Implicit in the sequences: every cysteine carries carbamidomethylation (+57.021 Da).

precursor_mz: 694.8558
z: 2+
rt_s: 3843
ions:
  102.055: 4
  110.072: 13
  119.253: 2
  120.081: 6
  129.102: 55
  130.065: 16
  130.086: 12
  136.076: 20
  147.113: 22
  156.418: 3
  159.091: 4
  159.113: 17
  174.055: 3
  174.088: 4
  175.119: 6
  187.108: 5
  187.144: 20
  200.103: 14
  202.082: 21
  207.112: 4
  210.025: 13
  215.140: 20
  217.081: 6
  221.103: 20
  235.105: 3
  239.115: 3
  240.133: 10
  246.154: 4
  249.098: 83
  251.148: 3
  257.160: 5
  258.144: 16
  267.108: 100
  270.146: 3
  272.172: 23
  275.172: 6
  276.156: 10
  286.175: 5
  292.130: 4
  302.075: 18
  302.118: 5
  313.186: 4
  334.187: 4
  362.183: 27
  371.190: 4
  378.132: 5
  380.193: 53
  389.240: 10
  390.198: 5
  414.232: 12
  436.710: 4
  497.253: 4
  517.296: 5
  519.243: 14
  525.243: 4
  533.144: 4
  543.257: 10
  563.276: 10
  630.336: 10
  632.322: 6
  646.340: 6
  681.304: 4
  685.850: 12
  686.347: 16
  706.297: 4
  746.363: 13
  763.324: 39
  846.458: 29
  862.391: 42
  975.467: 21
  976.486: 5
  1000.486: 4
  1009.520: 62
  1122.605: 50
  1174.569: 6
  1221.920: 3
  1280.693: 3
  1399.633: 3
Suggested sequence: EHIYSLEQLEK - 0.99
Elemental formula: C62H97N15O21; Calculated monoisotopic mass: 1387.6983 Da; Mass error: -0.9 ppm; Measured neutral mass: 1387.697 Da; Order not fixed by the main ion series: S5-L6
Assignments:
a1	102.055
Imm-H	110.072
y1-H2O	129.102
y1-NH3	130.086
Imm-Y	136.076
y1	147.113
a2	239.115
b2-H2O	249.098
internal-HI	251.148
y2-H2O	258.144
b2	267.108
y2	276.156
b3-H2O	362.183
internal-LEQ	371.190
b3	380.193
y3	389.240
b7++	436.710
y4	517.296
b4-H2O	525.243
b4	543.257
y10++	630.336
y5	646.340
p-H2O++	685.850
p-NH3++	686.347
y7	846.458
y8	1009.520
y9	1122.605

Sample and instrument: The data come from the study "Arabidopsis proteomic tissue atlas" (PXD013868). The biological material was derived from Arabidopsis thaliana. Protein cleavage by trypsin. Peptides were fragmented with HCD and the spectra were recorded on Q Exactive HF.